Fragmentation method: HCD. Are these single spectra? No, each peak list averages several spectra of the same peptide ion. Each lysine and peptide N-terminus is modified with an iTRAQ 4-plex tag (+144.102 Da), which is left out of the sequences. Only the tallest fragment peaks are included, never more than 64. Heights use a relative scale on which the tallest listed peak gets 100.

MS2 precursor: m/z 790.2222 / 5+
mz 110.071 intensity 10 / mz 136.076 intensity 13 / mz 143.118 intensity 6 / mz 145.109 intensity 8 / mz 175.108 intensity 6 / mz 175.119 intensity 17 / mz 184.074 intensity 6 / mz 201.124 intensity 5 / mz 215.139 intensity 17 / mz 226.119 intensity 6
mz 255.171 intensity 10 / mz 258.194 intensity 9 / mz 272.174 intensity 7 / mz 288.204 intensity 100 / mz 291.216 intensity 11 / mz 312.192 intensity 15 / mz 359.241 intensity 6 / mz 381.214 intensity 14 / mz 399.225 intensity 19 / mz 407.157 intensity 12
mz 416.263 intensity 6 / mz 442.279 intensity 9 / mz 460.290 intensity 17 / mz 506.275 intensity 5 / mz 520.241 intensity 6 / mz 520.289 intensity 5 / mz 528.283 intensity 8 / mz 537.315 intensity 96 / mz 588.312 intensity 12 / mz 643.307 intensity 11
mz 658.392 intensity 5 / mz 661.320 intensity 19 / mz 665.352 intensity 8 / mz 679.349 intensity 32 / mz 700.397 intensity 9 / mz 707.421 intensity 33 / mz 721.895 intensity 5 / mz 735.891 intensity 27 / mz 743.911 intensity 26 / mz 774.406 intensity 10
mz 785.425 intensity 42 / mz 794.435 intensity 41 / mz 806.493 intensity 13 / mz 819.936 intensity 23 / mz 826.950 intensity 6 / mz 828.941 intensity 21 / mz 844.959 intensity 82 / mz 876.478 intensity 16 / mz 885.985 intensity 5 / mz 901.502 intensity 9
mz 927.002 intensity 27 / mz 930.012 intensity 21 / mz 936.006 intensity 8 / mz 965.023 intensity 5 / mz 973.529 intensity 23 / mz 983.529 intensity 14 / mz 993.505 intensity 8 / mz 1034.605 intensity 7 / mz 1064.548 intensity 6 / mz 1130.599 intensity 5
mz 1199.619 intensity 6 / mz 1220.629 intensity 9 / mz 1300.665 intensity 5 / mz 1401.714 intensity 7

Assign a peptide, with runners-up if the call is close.
LTTPTYGDLNHLVSLTMSGITTSLRFPGQLNADLR
Match confidence: 0.99

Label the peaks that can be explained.
* 110.07 = imm H
* 136.08 = imm Y
* 145.11 = cleaved tag
* 175.12 = y1
* 201.12 = SL internal
* 215.14 = LT internal
* 258.19 = b1
* 288.20 = y2
* 359.24 = b2
* 442.28 = b3-H2O
* 460.29 = b3
* 588.31 = y5
* 658.39 = b5
* 679.35 = b11(2+)
* 700.40 = y12(2+)
* 735.89 = b12(2+)
* 743.91 = y13(2+)
* 785.43 = b13(2+)
* 794.44 = y14(2+)
* 819.94 = b14-H2O(2+)
* 828.94 = b14(2+)
* 844.96 = y15(2+)
* 876.48 = b15-H2O(2+)
* 901.50 = y16(2+)
* 927.00 = b16-H2O(2+)
* 930.01 = y17(2+)
* 936.01 = b16(2+)
* 965.02 = y18-NH3(2+)
* 973.53 = y18(2+)
* 983.53 = y9
* 993.51 = b8
* 1064.55 = b19-H2O(2+)
* 1130.60 = y10
* 1220.63 = b10

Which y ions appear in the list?
y1, y2, y5, y9, y10, y12, y13, y14, y15, y16, y17 and y18.

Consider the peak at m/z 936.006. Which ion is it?
The identity of the m/z 936.006 peak is b16(2+): the first 16 residues (LTTPTYGDLNHLVSLT), charge 2+.